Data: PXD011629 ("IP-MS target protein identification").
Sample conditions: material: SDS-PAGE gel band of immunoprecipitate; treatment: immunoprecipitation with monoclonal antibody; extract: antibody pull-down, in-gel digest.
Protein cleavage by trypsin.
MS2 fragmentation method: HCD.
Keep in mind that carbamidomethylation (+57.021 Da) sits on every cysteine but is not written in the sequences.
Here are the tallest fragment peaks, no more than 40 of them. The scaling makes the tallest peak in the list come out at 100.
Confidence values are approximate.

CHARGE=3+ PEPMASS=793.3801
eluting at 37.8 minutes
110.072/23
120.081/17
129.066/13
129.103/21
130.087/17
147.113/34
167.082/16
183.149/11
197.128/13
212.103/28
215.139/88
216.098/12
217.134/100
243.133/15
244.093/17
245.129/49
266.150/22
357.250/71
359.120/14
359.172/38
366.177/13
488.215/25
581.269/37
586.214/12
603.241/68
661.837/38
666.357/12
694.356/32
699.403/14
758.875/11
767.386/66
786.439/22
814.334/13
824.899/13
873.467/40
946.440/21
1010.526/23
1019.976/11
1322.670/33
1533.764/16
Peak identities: 110.072 H immonium, 120.081 F immonium, 129.103 y1-H2O, 130.087 y1-NH3, 147.113 y1, 212.103 PN internal, 215.139 a2, 216.098 NT internal, 217.134 PF-CO internal, 243.133 b2, 244.093 NE internal, 245.129 PF internal, 357.250 y3, 359.120 NED internal, 359.172 PFN internal, 488.215 PFNE internal, 603.241 PFNED internal, 661.837 y13^2, 699.403 y7, 758.875 y15-NH3^2, 767.386 y15^2, 786.439 y8, 824.899 y16^2, 873.467 y9, 946.440 y18^2, 1010.526 y10, 1019.976 y19^2, 1322.670 y13, 1533.764 y15
First choice: EIPFNEDPNPNTHSSGPSTPLK (confidence 99%)
Mass error: -0.1 ppm
Share of listed intensity explained: 83%
Cleavages seen: 12 of 21
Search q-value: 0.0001
Species: Homo sapiens